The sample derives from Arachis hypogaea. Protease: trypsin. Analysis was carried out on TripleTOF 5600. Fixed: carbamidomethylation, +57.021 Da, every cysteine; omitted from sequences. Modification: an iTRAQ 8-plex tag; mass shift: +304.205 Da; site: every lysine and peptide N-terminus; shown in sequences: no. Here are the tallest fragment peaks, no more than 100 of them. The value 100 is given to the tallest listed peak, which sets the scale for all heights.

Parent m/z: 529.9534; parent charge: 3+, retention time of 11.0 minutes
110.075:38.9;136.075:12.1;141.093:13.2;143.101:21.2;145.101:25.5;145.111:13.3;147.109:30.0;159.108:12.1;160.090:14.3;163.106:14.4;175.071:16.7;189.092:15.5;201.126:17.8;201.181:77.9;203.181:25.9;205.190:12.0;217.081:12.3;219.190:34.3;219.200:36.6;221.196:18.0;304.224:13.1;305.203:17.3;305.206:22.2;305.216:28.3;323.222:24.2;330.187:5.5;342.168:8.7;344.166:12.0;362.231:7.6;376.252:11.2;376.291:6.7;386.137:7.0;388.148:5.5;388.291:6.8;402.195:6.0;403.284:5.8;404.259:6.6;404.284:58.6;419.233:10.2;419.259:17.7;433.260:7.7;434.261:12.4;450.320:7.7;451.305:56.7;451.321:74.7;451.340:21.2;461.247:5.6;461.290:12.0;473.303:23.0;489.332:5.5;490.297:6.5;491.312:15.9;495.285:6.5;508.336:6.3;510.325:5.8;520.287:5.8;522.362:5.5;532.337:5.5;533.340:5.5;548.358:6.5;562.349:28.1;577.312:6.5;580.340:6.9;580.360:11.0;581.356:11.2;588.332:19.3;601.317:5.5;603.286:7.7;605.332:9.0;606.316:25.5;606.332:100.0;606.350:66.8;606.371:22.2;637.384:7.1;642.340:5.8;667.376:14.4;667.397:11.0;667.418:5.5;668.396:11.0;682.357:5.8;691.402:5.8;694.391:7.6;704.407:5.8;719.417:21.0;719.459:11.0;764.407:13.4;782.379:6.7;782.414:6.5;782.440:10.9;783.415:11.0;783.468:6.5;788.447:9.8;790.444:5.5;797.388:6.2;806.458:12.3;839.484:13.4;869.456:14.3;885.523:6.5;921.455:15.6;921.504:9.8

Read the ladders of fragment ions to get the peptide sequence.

The precursor appears at m/z 529.9534 with charge 3+; its neutral mass is 1586.838 Da.

y fragments, read from the C-terminus, starting with one water and one proton (19.018):
y1 451.321: +432.303 = K(+304.21)
y2 580.360: +129.039 = E
y3 667.397: +87.037 = S
y4 782.414: +115.017 = D
y5 869.456: +87.042 = S
Final y -> MH+: 718.39 = a stretch of undetermined residues

The b series goes from the N-terminus, and its starting value is a proton (1.007):
b1 404.284: +403.277 = V with the terminal +304.21
b2 491.312: +87.028 = S
b3 606.332: +115.020 = D
b4 719.417: +113.085 = L/I
b5 806.458: +87.041 = S

We match the spectrum to VSDLSDSEK, calculated mass 1586.861 Da. The steps do not tell L from I, so the letters chosen there are not shown by the ladders.

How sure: 99%
Assigned peaks: [(376.291, "a1"), (404.284, "b1"), (451.321, "y1"), (473.303, "b2-18"), (491.312, "b2"), (562.349, "y2-18"), (580.360, "y2"), (588.332, "b3-18"), (606.332, "b3"), (667.397, "y3"), (719.417, "b4"), (764.407, "y4-18"), (782.414, "y4"), (788.447, "b5-18"), (806.458, "b5"), (869.456, "y5")]